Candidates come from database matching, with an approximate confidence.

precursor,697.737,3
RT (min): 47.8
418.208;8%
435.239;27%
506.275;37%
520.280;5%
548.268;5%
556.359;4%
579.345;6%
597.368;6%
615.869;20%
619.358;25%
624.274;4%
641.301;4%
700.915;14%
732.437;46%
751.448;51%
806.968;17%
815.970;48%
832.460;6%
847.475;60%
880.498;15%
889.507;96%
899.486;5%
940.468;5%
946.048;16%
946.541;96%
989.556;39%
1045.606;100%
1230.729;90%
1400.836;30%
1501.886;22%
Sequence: LSIFETGIK(cam)VVDLLAPYR [0.90]
PTMs: carbamidomethylation on K9
Elemental formula: C98H159N23O27
Calculated monoisotopic mass: 2090.1776 Da
Intensity explained: 94%
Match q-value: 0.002
From protein: ATP synthase subunit beta, chloroplastic (atpB, P19366)
Location: 146-163
Taxon: Arabidopsis thaliana
Ion assignments: 435.239 y3 +PYR | 506.275 y4 +A | 619.358 y5 +L | 732.437 y6 +L | 847.475 y7 +D | 946.541 y8 +V | 1045.606 y9 +V | 1230.729 y10 +K(cam) | 615.869 y10(2+) | 1400.836 y12 +GI | 700.915 y12(2+) | 1501.886 y13 +T | 751.448 y13(2+) | 815.970 y14(2+) +E | 889.507 y15(2+) +F | 946.048 y16(2+) +I | 989.556 y17(2+) +S | 418.208 y3-17 | 806.968 y14-18(2+) | 880.498 y15-18(2+)

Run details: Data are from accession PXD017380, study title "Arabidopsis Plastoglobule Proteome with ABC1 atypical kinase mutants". Species of origin: Arabidopsis thaliana. Recorded for this sample: strain: Col-0; time: 2.5 weeks growth; medium: soil, 16 hour photoperiod. Enzyme used for proteolysis: trypsin. The mass spectrometer was Q Exactive.